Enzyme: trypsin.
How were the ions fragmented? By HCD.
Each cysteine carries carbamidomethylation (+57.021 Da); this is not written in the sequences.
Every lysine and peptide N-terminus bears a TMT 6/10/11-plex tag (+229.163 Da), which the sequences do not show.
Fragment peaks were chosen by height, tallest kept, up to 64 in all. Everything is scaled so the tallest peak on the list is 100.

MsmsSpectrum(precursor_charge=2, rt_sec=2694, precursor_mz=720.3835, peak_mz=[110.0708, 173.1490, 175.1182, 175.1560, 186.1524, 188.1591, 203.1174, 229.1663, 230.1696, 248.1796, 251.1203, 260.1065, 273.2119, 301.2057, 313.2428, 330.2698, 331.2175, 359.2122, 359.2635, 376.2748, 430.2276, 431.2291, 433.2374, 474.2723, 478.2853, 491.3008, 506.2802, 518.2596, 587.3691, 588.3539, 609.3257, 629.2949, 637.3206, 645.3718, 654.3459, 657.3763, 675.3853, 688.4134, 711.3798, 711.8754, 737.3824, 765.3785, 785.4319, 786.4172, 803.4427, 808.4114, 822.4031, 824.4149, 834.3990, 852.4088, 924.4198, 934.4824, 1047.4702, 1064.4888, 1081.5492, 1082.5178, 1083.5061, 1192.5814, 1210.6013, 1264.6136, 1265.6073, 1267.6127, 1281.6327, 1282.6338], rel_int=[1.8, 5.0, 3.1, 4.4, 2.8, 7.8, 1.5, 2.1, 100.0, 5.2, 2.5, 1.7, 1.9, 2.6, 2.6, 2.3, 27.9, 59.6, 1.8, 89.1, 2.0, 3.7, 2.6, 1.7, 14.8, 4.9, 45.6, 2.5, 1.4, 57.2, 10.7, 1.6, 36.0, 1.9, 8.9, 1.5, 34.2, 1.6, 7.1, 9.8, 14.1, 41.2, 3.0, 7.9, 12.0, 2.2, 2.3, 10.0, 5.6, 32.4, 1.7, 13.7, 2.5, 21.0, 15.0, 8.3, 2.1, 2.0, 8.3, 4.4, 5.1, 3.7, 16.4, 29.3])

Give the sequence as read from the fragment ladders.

Precursor m/z = 720.3835, charge = 2+, neutral mass = 1438.752 Da.

Here is the y series, read from the C-terminus and starting from water plus a proton (19.018):
y1 376.2748: +357.2570 = K(+229.16)
y2 491.3008: +115.0260 = D
y3 588.3539: +97.0531 = P
y4 675.3853: +87.0314 = S
y5 803.4427: +128.0574 = Q
y6 934.4824: +131.0397 = M
y7 1081.5492: +147.0668 = F
The whole peptide (MH+) lies 358.21 above the last y ion, matching E with the terminal +229.16

b series, N-terminal end first, starting from the mass of a proton (1.007):
b1 359.2122: +358.2049 = E with the terminal +229.16
b2 506.2802: +147.0680 = F
b3 637.3206: +131.0404 = M
b4 765.3785: +128.0579 = Q
b5 852.4088: +87.0303 = S
b7 1064.4888: +212.0800 = a gap consistent with D + P
Beyond the last b ion, up to the whole peptide (MH+, less water): 357.26 = K(+229.16)

The peptide in the match is EFMQSPDK, at 1438.753 Da by calculation.

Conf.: 0.99
Peak assignments:
* 230.1696 = intact tag
* 260.1065 = internal-MQ
* 331.2175 = a1
* 359.2122 = b1
* 376.2748 = y1
* 474.2723 = y2-NH3
* 478.2853 = a2
* 491.3008 = y2
* 506.2802 = b2
* 588.3539 = y3
* 609.3257 = a3
* 637.3206 = b3
* 657.3763 = y4-H2O
* 675.3853 = y4
* 711.3798 = precursor-H2O(2+)
* 711.8754 = precursor-NH3(2+)
* 737.3824 = a4
* 765.3785 = b4
* 785.4319 = y5-H2O
* 786.4172 = y5-NH3
* 803.4427 = y5
* 824.4149 = a5
* 834.3990 = b5-H2O
* 852.4088 = b5
* 934.4824 = y6
* 1047.4702 = b7-NH3
* 1064.4888 = b7
* 1081.5492 = y7